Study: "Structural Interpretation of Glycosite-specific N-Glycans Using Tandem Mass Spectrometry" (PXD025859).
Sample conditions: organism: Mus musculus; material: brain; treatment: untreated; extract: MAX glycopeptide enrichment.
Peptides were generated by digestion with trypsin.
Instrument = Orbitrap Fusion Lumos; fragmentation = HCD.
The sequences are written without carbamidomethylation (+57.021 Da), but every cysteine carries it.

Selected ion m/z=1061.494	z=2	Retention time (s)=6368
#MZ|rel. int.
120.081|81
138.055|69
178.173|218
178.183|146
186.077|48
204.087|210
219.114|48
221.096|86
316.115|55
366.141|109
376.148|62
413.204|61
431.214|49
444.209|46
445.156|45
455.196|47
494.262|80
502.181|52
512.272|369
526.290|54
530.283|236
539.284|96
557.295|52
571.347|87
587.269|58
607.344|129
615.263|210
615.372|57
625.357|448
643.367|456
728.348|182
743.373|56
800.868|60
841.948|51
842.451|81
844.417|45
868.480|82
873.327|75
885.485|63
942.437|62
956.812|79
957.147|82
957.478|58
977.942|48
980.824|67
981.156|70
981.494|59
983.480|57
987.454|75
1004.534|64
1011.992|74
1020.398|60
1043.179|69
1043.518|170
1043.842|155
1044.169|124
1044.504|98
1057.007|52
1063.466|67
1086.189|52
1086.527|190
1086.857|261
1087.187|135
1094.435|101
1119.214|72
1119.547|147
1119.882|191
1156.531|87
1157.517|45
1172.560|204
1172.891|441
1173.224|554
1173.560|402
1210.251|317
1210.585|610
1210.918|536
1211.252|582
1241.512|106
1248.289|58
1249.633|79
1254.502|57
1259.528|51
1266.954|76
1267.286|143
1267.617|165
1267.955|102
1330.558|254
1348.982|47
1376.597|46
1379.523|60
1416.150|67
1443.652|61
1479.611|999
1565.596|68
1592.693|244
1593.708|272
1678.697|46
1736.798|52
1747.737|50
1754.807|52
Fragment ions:
y2 +AM: 221.096
y4 +SF: 455.196
y8: 873.327
y9 +F: 1020.398
y11 +SF: 1254.502
y14 +PGA: 1479.611
y15 +L: 1592.693
b4: 431.214
b5 +V: 530.283
b6 +L: 643.367
b9 +PGA: 868.480
b17: 1754.807
b4-H2O: 413.204
b5-H2O: 512.272
b6-H2O: 625.357
b17-H2O: 1736.798
a6: 615.372
imm F: 120.081
y15 isotope: 1593.708
Sequence: ETVTVLPGASFFSSDESFAM
Match probability: 90%
Mods: none; Molecular formula: C95H140N20O33S; Matched intensity: 27%; Backbone bonds with an ion: 9 of 19; Protein match: Succinyl-CoA:3-ketoacid coenzyme A transferase 1, mitochondrial (Oxct1, Q9D0K2); Position in protein: 369-388; Protein's organism: Mus musculus; Cleavage: one end was not made by the enzyme; Order not shown by the fragments: E1-T4, P7-A9, S10-F11, S13-E16, A19-M20